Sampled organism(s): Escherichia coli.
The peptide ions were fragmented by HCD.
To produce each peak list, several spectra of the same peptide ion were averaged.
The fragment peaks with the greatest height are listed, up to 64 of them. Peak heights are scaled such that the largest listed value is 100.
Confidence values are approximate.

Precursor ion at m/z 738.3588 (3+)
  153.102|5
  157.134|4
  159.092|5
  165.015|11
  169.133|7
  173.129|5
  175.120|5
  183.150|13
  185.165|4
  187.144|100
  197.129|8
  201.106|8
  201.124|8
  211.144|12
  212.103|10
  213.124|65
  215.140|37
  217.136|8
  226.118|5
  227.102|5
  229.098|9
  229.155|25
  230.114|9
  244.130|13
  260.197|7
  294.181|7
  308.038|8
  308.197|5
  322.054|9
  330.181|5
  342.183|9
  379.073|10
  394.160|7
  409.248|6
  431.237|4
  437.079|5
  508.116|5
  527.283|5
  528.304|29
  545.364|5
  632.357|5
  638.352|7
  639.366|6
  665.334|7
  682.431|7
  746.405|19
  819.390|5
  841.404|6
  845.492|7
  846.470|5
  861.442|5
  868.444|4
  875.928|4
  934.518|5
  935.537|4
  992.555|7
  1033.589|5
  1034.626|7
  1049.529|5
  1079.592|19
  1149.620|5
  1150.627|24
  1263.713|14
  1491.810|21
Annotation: 260.197: y2 +LK, 187.144: y3(2+) +L, 545.364: y5 +AT, 682.431: y6 +H, 845.492: y7 +Y, 992.555: y8 +F, 1079.592: y9 +S, 1150.627: y10 +A, 1263.713: y11 +L, 632.357: y11(2+), 1491.810: y13 +PM, 746.405: y13(2+), 215.140: b2 +TL, 229.155: y4-NH3(2+), 197.129: b2-H2O, 201.106: internal PM-CO, 229.098: internal PM, 342.183: internal PML
Leading candidate: TLADC[Carbamidomethyl]E[Dioxidation]PMLASFYHATLLK, probability 0.99
Intensity explained: 46%; Residues whose order the peaks leave open: T1-L2, A3-E6, P7-M8, A15-T16, L18-K19